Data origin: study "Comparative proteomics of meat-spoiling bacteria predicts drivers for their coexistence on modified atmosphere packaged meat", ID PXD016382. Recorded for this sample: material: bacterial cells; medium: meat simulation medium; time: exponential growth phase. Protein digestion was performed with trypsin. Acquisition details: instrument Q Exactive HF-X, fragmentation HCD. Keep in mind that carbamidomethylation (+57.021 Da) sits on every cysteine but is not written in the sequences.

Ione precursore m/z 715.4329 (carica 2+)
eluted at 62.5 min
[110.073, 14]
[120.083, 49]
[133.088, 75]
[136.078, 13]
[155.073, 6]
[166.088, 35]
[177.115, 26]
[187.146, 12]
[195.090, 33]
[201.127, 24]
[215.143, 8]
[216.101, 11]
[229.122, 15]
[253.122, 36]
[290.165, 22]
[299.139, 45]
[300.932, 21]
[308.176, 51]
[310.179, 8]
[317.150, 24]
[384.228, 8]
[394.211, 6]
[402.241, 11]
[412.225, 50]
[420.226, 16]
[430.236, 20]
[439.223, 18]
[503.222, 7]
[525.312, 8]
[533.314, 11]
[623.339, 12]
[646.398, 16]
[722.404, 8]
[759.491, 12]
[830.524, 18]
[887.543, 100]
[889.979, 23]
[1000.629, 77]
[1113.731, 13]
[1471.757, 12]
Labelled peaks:
y4: 420.226
y5: 533.314
y6: 646.398
y7: 759.491
y8: 830.524
y9: 887.543
y10: 1000.629
b3: 216.101
b4: 317.150
b5: 430.236
b4-H2O: 299.139
b5-H2O: 412.225
b6-H2O: 525.312
a5: 402.241
int TI-CO: 187.146
int TI: 215.143
Peptide call: SGATIIGAIILGTSR, probability 95%
Molecular formula: C62H112N18O20
Calculated mass: 1428.8300 Da
Precursor mass error: +14.8 ppm
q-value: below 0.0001
Neutral mass: 1428.851 Da
Order not shown by the fragments: S1-A3, G12-R15